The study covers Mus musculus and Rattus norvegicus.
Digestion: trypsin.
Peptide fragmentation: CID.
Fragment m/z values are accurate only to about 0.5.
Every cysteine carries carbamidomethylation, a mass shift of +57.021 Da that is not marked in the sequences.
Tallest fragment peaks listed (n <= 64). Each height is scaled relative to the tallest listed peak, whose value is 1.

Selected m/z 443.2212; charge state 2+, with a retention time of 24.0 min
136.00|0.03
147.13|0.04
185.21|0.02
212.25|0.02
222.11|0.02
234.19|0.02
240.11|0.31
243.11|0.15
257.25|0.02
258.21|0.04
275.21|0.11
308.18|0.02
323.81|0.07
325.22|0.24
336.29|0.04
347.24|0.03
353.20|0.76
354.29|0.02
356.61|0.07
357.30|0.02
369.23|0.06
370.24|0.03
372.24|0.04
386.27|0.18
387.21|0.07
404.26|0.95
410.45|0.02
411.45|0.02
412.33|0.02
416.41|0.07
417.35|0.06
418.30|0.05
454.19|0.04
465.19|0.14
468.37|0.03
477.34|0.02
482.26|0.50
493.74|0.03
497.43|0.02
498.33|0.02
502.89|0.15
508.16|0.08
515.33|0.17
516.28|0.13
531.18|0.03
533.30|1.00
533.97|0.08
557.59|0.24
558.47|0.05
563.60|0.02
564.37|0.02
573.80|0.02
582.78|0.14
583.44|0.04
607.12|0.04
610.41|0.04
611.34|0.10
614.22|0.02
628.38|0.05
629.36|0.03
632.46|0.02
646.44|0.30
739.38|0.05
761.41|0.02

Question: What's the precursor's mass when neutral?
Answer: 884.428 Da, obtained as 2 × (m/z − 1.00728).

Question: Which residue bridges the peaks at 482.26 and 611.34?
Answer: Gap: 129.08 | Match: glutamate (E) | Residue mass: 129.04

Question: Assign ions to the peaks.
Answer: 147.13 = y1 +K, 275.21 = y2 +Q, 404.26 = y3 +E, 533.30 = y4 +E, 646.44 = y5 +L, 240.11 = b2 +[-17.0265]-QQ, 353.20 = b3 +L, 482.26 = b4 +E, 611.34 = b5 +E, 739.38 = b6 +Q, 257.25 = y2-H2O, 386.27 = y3-H2O, 515.33 = y4-H2O, 628.38 = y5-H2O, 222.11 = b2-H2O, 336.29 = b3-NH3, 465.19 = b4-NH3, 325.22 = a3, 354.29 = b3 13C

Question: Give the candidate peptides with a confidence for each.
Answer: [-17.0265]-QQLEEQK
Confidence: 99%

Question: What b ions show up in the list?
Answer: b2, b3, b4, b5 and b6.

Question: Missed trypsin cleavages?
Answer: None were missed.

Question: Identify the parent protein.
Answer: Voltage-dependent R-type calcium channel subunit alpha-1E (Cacna1e, Q61290, Mus musculus), residues 1891 to 1897 (shared; other genes: 7).

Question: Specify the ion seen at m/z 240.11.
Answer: The identity of the m/z 240.11 peak is b2: the first 2 residues (QQ), charge 1+.